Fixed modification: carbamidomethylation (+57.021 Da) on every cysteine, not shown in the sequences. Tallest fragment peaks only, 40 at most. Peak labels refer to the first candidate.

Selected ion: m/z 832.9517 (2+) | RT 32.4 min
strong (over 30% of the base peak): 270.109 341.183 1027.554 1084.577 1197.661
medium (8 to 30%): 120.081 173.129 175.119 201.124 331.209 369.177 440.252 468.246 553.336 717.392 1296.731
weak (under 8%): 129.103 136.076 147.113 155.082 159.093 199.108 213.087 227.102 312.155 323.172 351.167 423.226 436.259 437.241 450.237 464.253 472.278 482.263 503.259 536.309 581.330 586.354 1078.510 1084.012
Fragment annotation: 175.119 = y1 +R; 331.209 = y3 +GV; 503.259 = y5 +GD; 717.392 = y7 +TI; 1027.554 = y10 +PNV; 1084.577 = y11 +G; 1197.661 = y12 +I; 1296.731 = y13 +V; 155.082 = b2 +GP; 270.109 = b3 +D; 369.177 = b4 +V; 468.246 = b5 +V; 581.330 = b6 +I; 351.167 = b4-H2O; 450.237 = b5-H2O; 341.183 = a4; 440.252 = a5; 553.336 = a6; 173.129 = internal VT-CO; 201.124 = internal VT; 213.087 = internal PD; 312.155 = internal PDV
Top candidate: GPDVVIGPNVTIGDGVR [99%]
Modified residues: none | Chemical formula: C72H121N21O24 | Calculated mass: 1663.8893 Da | Matched intensity: 81% | Protein: Mannose-1-phosphate guanyltransferase (PSA1, P41940) | Observed mass: 1663.889 Da

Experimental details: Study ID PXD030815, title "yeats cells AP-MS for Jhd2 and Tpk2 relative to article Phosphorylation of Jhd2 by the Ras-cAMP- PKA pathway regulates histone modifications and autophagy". The biological source of the sample is Saccharomyces cerevisiae. Cleavage enzyme: trypsin. Instrument: Q Exactive HF; fragmentation: HCD.